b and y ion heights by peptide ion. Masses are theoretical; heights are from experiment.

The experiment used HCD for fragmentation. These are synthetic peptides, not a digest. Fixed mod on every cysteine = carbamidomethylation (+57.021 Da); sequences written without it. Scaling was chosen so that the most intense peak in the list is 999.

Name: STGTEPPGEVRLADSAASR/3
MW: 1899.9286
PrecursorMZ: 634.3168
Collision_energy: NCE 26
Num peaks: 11
189.087 90 b2
347.156 40 b4
476.199 50 b5
491.257 40 y5
523.291 20 y10 2+
616.323 20 y12 2+
664.849 80 y13 2+
713.376 999 y14 2+
777.897 160 y15 2+
828.421 70 y16 2+
856.932 310 y17 2+

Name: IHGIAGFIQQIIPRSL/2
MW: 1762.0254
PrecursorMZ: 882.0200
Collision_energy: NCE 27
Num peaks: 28
110.071 70 immonium H
251.150 889 b2
308.172 470 b3
375.235 30 y3
421.256 340 b4
472.288 999 y4
492.293 310 b5
549.314 70 b6
585.372 290 y5
696.383 170 b7
698.456 80 y6
756.948 20 y14 2+
772.957 30 b14 2+
809.467 130 b8
816.473 70 b15 2+
825.478 689 y15 2+
826.515 120 y7
937.525 80 b9
954.573 200 y8
1065.584 70 b10
1067.657 140 y9
1178.668 200 b11
1214.726 90 y10
1271.747 370 y11
1291.752 330 b12
1342.784 480 y12
1455.868 70 y13
1512.890 679 y14

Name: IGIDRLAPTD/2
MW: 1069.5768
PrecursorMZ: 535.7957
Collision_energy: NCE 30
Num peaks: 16
134.045 549 y1
171.113 240 b2
235.092 100 y2
332.145 669 y3
370.227 70 b7 2+
403.182 40 y4
418.753 110 b8 2+
469.277 60 b9 2+
555.325 40 b5
668.409 200 b6
672.367 70 y6
739.446 999 b7
787.394 150 y7
900.479 160 y8
937.547 60 b9
957.500 450 y9